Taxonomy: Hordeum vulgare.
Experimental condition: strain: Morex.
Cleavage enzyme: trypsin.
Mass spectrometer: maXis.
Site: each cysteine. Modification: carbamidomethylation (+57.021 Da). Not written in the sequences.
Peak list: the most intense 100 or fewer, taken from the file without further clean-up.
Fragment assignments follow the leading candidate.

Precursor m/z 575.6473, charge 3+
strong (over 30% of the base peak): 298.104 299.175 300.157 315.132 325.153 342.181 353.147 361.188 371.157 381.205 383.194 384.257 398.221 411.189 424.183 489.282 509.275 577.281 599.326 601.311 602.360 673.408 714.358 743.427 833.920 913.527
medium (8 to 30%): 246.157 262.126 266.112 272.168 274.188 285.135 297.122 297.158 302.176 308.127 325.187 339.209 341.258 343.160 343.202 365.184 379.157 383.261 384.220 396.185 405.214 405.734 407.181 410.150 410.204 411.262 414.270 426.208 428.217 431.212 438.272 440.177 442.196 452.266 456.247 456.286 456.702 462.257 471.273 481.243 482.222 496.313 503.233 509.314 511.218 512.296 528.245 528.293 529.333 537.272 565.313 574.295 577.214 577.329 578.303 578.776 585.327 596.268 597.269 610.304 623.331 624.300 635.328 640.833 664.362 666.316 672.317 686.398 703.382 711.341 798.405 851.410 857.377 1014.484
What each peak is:
y2 +AR 246.157
y4 +QP 471.273
y5 +G 528.293
y6 +A 599.326
y7 +D 714.358
y8 +H 851.410
y8++ 426.208
y9 +Y 1014.484
y11++ +AA 578.776
y12++ +L 635.328
b3 +ALS 272.168
b4 +A 343.202
b5 +L 456.286
b4-H2O 325.187
b5-H2O 438.272
Ranking:
  ALSALLAAYHDAGQPAR	high
Monoisotopic mass: 1723.9006 Da
Mass error: +11.3 ppm
Matched intensity: 13%
Protein match: Predicted protein (LOC123402227, F2CWS0)
Protein's organism: Hordeum vulgare
Residues the ladder does not order: A1-S3, Q14-P15, A16-R17